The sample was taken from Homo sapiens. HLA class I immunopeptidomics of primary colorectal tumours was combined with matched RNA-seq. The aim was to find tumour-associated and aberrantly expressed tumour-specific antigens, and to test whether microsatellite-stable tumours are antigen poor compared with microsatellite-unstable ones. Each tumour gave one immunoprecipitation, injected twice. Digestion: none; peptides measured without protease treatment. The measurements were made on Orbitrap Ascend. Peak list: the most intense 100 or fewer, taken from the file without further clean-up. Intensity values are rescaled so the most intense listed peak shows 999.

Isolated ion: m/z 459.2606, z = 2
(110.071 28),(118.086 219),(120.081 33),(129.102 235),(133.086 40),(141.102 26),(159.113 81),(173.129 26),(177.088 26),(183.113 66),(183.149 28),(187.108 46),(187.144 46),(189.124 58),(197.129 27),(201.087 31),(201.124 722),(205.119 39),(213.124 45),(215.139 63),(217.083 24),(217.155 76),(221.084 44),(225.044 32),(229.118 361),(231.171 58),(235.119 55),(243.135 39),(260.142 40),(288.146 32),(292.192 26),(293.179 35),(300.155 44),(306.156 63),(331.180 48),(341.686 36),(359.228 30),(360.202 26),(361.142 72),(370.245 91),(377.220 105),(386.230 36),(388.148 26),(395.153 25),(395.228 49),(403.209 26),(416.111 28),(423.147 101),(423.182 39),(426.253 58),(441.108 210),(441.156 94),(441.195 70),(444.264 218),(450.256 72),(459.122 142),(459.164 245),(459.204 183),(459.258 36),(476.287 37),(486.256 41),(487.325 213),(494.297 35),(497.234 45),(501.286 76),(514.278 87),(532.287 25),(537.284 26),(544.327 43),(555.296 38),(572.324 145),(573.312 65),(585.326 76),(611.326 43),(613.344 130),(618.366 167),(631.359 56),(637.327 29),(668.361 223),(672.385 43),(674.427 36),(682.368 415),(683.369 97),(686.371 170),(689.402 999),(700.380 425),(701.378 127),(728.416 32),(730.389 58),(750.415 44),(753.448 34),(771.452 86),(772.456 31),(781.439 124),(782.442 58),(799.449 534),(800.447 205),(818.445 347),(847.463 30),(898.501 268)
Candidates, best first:
#1 VEAMKLGAV [0.99]
Modifications: none | Error: +1.6 ppm | Share of listed intensity explained: 34% | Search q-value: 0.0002 | Protein's organism: Homo sapiens | Measured neutral mass: 916.507 Da | Order taken from the database: L6-G7
Peak annotations: 118.086: y1 | 189.124: y2 | 359.228: y4 | 487.325: y5 | 618.366: y6 | 689.402: y7 | 818.445: y8 | 229.118: b2 | 300.155: b3 | 201.124: a2 | 450.256: parent-H2O(2+) | 459.258: parent(2+) | 331.180: int AMK | 370.245: int KLGA | 444.264: int AMKL